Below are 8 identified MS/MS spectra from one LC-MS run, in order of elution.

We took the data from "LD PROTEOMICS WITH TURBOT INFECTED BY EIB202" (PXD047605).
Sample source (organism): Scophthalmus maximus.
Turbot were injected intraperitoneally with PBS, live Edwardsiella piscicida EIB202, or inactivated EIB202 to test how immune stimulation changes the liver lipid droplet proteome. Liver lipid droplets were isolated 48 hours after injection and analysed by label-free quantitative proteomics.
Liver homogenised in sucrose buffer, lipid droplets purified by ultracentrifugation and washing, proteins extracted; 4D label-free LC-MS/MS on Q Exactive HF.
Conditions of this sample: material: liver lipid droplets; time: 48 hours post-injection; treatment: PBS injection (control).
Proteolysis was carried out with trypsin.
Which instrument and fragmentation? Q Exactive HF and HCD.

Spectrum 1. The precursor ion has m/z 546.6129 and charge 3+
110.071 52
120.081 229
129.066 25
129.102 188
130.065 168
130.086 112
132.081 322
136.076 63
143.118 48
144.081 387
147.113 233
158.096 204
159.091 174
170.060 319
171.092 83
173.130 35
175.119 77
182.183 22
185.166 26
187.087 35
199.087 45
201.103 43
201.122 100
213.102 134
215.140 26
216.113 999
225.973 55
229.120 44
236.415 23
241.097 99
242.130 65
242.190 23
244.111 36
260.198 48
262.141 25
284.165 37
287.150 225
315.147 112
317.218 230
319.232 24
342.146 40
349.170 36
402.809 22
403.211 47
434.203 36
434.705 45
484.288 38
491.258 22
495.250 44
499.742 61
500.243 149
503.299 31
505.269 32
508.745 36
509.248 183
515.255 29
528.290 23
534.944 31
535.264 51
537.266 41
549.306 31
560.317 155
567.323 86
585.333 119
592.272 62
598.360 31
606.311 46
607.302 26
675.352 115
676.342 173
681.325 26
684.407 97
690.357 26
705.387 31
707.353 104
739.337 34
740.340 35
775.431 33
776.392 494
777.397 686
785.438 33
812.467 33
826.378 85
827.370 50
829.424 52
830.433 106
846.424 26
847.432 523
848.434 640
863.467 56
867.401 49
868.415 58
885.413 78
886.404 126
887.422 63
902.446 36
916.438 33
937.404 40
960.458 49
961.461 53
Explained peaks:
147.113 y1
262.141 y2
349.170 y3
592.272 y5
739.337 y6
826.378 y7
484.288 b4
585.333 b5
684.407 b6
812.467 b7
129.102 y1-H2O
130.086 y1-NH3
937.404 y8-NH3
567.323 b5-H2O
284.165 b5-H2O++
120.081 immonium F
159.091 immonium W
Putative peptide: RLDVTVQSFGWSDK (90%)
Calculated mass: 1636.8209 Da; Precursor error: -2.5 ppm; Backbone bonds with an ion: 9 of 13; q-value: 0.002

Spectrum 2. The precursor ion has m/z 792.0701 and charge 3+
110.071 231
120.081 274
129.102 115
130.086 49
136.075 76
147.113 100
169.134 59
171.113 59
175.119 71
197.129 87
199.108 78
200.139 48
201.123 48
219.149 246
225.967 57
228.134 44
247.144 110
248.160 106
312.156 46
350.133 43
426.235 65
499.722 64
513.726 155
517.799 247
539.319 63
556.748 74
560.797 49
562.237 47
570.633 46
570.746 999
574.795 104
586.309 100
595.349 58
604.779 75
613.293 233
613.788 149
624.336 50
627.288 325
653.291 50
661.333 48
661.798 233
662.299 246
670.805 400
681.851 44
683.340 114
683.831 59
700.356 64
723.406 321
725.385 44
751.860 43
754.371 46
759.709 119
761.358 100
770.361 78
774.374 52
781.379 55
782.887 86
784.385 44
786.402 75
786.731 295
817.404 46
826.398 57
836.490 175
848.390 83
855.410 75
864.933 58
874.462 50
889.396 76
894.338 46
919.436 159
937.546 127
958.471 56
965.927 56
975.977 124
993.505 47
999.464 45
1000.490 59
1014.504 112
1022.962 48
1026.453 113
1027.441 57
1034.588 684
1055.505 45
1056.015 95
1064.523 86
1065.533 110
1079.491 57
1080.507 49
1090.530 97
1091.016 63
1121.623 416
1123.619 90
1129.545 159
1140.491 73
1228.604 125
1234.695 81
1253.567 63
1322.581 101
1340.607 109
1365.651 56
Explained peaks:
147.113 y1
248.160 y2
595.349 y5
723.406 y7
836.490 y8
937.546 y9
1034.588 y10
517.799 y10++
1121.623 y11
1234.695 y12
874.462 y16++
1000.490 y18++
1064.523 y19++
247.144 b2
627.288 b5
889.396 b7
1026.453 b8
513.726 b8++
1140.491 b9
570.746 b9++
1253.567 b10
1340.607 b11
670.805 b11++
826.398 b14++
129.102 y1-H2O
130.086 y1-NH3
1056.015 y19-NH3++
562.237 b9-NH3++
1322.581 b11-H2O
661.798 b11-H2O++
662.299 b11-NH3++
817.404 b14-H2O++
1055.505 b19-NH3++
219.149 a2
786.402 prec-NH3+++
171.113 internal-IG
199.108 internal-PT
200.139 internal-VQ-CO
201.123 internal-IS
228.134 internal-VQ
110.071 immonium H
120.081 immonium F
Putative peptide: FVQDHFDHNISPTIGASFLTK (99%)
Calculated mass: 2373.1753 Da; Precursor error: +5.5 ppm; Backbone bonds with an ion: 14 of 20; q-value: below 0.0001

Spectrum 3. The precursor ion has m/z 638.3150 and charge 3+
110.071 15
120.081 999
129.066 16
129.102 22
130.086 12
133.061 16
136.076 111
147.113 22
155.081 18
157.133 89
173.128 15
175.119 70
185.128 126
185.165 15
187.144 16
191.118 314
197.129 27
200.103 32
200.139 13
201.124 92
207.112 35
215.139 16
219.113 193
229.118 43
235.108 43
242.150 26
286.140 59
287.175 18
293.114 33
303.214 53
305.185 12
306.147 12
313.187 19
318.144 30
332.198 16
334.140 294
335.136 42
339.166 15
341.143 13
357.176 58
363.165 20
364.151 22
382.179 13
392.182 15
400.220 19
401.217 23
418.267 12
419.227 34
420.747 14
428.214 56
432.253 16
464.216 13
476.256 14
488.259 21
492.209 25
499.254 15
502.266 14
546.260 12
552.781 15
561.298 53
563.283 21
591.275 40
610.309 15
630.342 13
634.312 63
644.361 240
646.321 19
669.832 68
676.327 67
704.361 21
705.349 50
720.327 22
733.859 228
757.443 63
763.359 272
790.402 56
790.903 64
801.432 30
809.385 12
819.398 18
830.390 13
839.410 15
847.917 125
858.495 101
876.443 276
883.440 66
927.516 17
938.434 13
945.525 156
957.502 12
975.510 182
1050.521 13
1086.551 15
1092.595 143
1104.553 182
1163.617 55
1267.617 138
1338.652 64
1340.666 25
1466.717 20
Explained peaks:
175.119 y1
303.214 y2
432.253 y3
561.298 y4
676.327 y5
763.359 y6
382.179 y6++
876.443 y7
975.510 y8
488.259 y8++
1104.553 y9
552.781 y9++
1267.617 y10
634.312 y10++
1338.652 y11
669.832 y11++
705.349 y12++
1466.717 y13
733.859 y13++
790.402 y14++
847.917 y15++
883.440 y16++
219.113 b2
334.140 b3
646.321 b7
809.385 b8
938.434 b9
957.502 y8-H2O
1086.551 y9-H2O
839.410 y15-NH3++
191.118 a2
306.147 a3
129.066 internal-GA
173.128 internal-LS-CO
200.103 internal-GAA
201.124 internal-LS
207.112 internal-AY-CO
229.118 internal-DL
235.108 internal-AY
242.150 internal-LGA
286.140 internal-DLG
293.114 internal-YE
313.187 internal-LGAA
357.176 internal-ADLG
363.165 internal-GAAY
364.151 internal-AYE
392.182 internal-YEV
120.081 immonium F
136.076 immonium Y
790.903 y14++ isotope
Putative peptide: FADLGAAYEVLSDEEKR (99%)
Calculated mass: 1911.9214 Da; Precursor error: +0.9 ppm; Backbone bonds with an ion: 16 of 16; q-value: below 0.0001

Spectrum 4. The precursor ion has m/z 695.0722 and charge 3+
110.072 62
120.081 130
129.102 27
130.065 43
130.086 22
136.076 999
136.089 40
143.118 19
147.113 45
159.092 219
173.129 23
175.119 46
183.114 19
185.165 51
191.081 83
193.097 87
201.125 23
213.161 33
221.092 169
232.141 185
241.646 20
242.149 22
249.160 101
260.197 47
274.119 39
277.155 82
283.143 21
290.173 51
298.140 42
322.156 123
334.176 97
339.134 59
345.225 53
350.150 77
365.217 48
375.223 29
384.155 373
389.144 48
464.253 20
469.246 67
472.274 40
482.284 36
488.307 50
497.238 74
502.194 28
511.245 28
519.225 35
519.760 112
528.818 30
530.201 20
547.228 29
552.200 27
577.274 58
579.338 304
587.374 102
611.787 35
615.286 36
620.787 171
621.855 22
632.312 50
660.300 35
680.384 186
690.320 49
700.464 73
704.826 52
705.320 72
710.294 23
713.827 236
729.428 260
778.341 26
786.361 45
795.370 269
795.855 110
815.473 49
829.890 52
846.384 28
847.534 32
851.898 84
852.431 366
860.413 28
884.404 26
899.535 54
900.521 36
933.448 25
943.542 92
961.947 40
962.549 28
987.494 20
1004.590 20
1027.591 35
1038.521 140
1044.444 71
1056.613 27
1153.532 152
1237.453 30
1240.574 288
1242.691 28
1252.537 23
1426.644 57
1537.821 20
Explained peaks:
175.119 y1
232.141 y2
729.428 y7
365.217 y7++
899.535 y9
1027.591 y10
815.473 b8
943.542 b9
472.274 b9++
1056.613 b10
528.818 b10++
1004.590 y19-H2O++
143.118 a2
110.072 immonium H
Putative peptide: GIVHPTPIQIQGIPTVLSGR (90%)
Calculated mass: 2082.1950 Da; Precursor error: -0.1 ppm; Backbone bonds with an ion: 7 of 19; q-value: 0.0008
Probably mixed in: YGYLYWSDWGDTPHIGR/3 at m/z 695.99, with b2 221.092, y3 345.225, b3 384.155, y4 482.284, b4 497.238, y5 579.338, b5 660.300, y6 680.384, b6 846.384, y8 852.431, y9 1038.521, y11 1240.574

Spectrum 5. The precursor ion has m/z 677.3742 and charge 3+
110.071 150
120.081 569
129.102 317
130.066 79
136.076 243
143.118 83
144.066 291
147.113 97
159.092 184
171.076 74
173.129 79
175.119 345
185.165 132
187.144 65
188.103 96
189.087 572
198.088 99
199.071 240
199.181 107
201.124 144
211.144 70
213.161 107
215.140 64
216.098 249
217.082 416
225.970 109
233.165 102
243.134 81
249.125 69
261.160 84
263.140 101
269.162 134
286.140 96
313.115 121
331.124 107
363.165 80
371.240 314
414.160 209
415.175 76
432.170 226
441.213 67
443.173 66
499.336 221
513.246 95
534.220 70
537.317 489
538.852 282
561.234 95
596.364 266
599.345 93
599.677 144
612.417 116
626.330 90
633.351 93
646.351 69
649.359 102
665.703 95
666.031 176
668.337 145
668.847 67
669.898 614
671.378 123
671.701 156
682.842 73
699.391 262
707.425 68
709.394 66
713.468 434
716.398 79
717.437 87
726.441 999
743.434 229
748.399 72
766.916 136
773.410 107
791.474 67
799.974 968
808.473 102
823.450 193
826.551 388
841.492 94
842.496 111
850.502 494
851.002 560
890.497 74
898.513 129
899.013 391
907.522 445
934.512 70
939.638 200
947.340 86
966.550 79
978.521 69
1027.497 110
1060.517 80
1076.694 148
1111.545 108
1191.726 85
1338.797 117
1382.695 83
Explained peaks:
175.119 y1
371.240 y3
499.336 y4
612.417 y5
713.468 y6
826.551 y7
939.638 y8
1076.694 y9
538.852 y9++
1191.726 y10
596.364 y10++
1338.797 y11
669.898 y11++
726.441 y12++
799.974 y13++
850.502 y14++
907.522 y15++
217.082 b2
331.124 b3
432.170 b4
717.437 y12-H2O++
841.492 y14-H2O++
898.513 y15-H2O++
899.013 y15-NH3++
199.071 b2-H2O
313.115 b3-H2O
414.160 b4-H2O
561.234 b5-H2O
189.087 a2
671.378 prec-H2O+++
671.701 prec-NH3+++
187.144 internal-LT-CO
188.103 internal-TN-CO
198.088 internal-TN-H2O
215.140 internal-LT
216.098 internal-TN
233.165 internal-FL-CO
249.125 internal-TF
261.160 internal-FL
363.165 internal-NTF
513.246 internal-LFDH
110.071 immonium H
120.081 immonium F
851.002 y14++ isotope
Putative peptide: DTNTFLFDHLLTLKPVR (99%)
Calculated mass: 2029.0997 Da; Precursor error: +0.5 ppm; Backbone bonds with an ion: 14 of 16; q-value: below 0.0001

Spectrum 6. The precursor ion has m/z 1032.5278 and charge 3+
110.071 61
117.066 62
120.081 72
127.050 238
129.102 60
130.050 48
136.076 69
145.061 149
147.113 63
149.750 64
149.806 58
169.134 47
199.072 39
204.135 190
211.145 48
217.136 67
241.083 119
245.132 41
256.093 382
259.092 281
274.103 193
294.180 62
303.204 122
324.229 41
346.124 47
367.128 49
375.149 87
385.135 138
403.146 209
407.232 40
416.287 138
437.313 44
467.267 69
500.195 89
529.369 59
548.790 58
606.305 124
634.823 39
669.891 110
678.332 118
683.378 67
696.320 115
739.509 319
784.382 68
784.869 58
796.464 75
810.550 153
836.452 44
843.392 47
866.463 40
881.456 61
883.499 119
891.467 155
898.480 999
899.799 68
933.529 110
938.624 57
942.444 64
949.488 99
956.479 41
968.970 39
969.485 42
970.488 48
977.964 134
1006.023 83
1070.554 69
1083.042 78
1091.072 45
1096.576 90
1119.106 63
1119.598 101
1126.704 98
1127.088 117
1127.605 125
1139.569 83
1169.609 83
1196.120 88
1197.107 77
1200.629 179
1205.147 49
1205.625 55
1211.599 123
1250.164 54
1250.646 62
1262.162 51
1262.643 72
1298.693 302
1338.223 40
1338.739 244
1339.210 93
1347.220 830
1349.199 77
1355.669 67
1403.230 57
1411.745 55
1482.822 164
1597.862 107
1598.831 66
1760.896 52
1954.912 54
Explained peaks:
147.113 y1
204.135 y2
303.204 y3
416.287 y4
529.369 y5
739.509 y7
810.550 y8
1126.704 y11
669.891 y13++
1482.822 y15
145.061 b2
274.103 b3
403.146 b4
500.195 b5
696.320 b7
843.392 b8
956.479 b9
129.102 y1-H2O
1338.223 y25-NH3++
127.050 b2-H2O
256.093 b3-H2O
385.135 b4-H2O
117.066 a2
375.149 a4
294.180 internal-PPV
324.229 internal-PLL
346.124 internal-SEE
437.313 internal-PLLL
683.378 internal-PPVFLE
110.071 immonium H
120.081 immonium F
136.076 immonium Y
Putative peptide: GSEEPPVFLELHYNGSPDSTQAPLLLVGK picked at isotope +1 (90%)
Calculated mass: 3093.5659 Da; Backbone bonds with an ion: 17 of 28

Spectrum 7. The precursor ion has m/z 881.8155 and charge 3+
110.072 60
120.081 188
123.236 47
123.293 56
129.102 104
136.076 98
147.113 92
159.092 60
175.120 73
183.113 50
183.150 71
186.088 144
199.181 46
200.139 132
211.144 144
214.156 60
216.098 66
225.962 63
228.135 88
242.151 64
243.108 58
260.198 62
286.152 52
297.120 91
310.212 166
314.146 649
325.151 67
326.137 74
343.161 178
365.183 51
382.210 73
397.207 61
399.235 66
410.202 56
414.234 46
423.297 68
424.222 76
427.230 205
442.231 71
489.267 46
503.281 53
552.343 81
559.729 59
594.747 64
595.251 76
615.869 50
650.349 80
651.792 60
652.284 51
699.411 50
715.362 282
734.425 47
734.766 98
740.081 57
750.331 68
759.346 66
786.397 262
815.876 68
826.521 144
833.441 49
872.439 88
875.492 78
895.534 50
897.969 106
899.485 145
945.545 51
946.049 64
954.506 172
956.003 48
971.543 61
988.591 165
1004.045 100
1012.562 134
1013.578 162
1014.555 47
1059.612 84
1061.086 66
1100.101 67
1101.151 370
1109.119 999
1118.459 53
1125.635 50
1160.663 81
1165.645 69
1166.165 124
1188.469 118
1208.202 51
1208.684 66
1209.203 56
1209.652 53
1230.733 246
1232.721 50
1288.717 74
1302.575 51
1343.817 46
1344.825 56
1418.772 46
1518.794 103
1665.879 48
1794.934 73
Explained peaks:
147.113 y1
260.198 y2
503.281 y5
650.349 y6
988.591 y9
1059.612 y10
1160.663 y11
1288.717 y12
1518.794 y14
1665.879 y15
833.441 y15++
1794.934 y16
897.969 y16++
954.506 y17++
1004.045 y18++
1109.119 y20++
1165.645 y21++
186.088 b2
314.146 b3
427.230 b4
1125.635 b10
129.102 y1-H2O
971.543 y9-NH3
1100.101 y20-H2O++
297.120 b3-NH3
410.202 b4-NH3
1208.684 b11-H2O
1209.652 b11-NH3
286.152 a3
399.235 a4
310.212 internal-PLV
423.297 internal-LPLV
699.411 internal-PLVIEF
120.081 immonium F
Putative peptide: ANQLPLVIEFTEQTAPKIFGGEIK (99%)
Calculated mass: 2642.4320 Da; Precursor error: -2.8 ppm; Backbone bonds with an ion: 16 of 23; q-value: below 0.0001
Probably mixed in: DDHSFGLDTEALSQILLAPEVQDK/3 at m/z 881.10, with y4 489.267, y6 715.362, y7 786.397, y8 899.485, y9 1012.562

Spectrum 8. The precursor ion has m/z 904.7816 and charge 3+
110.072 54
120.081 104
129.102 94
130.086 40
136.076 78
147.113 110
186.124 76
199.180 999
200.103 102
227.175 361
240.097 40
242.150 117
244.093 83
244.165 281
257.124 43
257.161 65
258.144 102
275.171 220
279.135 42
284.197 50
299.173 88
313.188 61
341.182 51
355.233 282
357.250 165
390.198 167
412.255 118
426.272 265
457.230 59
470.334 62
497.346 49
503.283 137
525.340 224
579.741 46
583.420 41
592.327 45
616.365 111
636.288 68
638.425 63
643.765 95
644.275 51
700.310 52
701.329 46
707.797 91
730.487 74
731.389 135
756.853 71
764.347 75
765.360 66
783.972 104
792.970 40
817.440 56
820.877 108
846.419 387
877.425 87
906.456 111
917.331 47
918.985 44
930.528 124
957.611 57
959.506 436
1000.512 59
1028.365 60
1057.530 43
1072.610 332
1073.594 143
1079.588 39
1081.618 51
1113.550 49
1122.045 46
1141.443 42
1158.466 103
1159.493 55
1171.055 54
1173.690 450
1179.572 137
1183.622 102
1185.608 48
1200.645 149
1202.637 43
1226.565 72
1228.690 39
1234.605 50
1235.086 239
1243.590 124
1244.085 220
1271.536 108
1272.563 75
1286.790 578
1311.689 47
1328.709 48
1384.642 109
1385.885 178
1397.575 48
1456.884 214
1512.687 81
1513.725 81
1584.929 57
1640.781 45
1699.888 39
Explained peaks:
147.113 y1
275.171 y2
390.198 y3
503.283 y4
616.365 y5
731.389 y6
846.419 y7
959.506 y8
1200.645 y10
1328.709 y11
1057.530 y17++
1122.045 y18++
1179.572 y19++
1243.590 y20++
227.175 b2
355.233 b3
1271.536 b10
636.288 b10++
1384.642 b11
1512.687 b12
756.853 b12++
820.877 b13++
877.425 b14++
129.102 y1-H2O
130.086 y1-NH3
257.161 y2-H2O
258.144 y2-NH3
1183.622 y10-NH3
1311.689 y11-NH3
1171.055 y19-NH3++
1235.086 y20-NH3++
199.180 a2
242.150 internal-IQ
244.093 internal-QD
257.124 internal-QQ
457.230 internal-LIDD
110.072 immonium H
136.076 immonium Y
1244.085 y20++ isotope
Putative peptide: LIQDEDYHEQLQQLIDDILDQK (99%)
Calculated mass: 2711.3290 Da; Precursor error: -2.2 ppm; Backbone bonds with an ion: 16 of 21; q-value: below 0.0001